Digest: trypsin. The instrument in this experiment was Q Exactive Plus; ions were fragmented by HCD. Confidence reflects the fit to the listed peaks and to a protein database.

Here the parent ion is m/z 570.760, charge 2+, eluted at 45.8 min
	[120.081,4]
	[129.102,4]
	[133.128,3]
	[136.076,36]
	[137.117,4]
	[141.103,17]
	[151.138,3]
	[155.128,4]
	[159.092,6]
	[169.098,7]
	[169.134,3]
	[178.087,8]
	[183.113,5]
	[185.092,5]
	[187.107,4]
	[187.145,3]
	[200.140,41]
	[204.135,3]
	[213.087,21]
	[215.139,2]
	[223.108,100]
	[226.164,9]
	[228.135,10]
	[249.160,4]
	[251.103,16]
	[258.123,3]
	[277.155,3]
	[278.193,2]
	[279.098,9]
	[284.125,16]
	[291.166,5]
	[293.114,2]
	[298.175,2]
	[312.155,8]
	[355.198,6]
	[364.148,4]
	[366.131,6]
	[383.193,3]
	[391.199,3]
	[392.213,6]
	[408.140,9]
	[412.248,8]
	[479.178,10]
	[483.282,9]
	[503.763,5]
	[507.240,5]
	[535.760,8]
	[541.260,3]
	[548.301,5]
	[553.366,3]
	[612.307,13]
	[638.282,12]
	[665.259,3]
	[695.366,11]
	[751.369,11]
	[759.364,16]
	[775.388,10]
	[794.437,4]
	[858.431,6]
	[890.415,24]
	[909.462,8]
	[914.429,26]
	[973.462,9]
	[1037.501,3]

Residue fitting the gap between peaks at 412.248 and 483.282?
The gap is 71.034, which matches alanine (A), residue mass 71.037.

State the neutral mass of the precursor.
Neutral mass = 2 × (m/z − 1.00728) = 1139.505 Da.

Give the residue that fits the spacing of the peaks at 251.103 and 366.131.
Gap: 115.028 | Match: aspartate (D) | Residue mass: 115.027

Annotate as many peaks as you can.
155.13 = y1+, 226.16 = y2+, 412.25 = y3+, 483.28 = y4+, 775.39 = y6+, 890.42 = y7+, 251.10 = b2+, 366.13 = b3+, 137.12 = y1-H2O+, 223.11 = a2+, 408.14 = int(DYE), 479.18 = int(DYEA), 136.08 = imm. Y, 159.09 = imm. W

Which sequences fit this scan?
SYDYEAWAK(+8)
Reliability: confident

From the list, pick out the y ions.
y1, y2, y3, y4, y6 and y7.

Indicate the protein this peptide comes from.
RNA polymerase II-associated protein 3 (RPAP3, Q9H6T3), residues 87 to 95.

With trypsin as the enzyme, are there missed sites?
None present.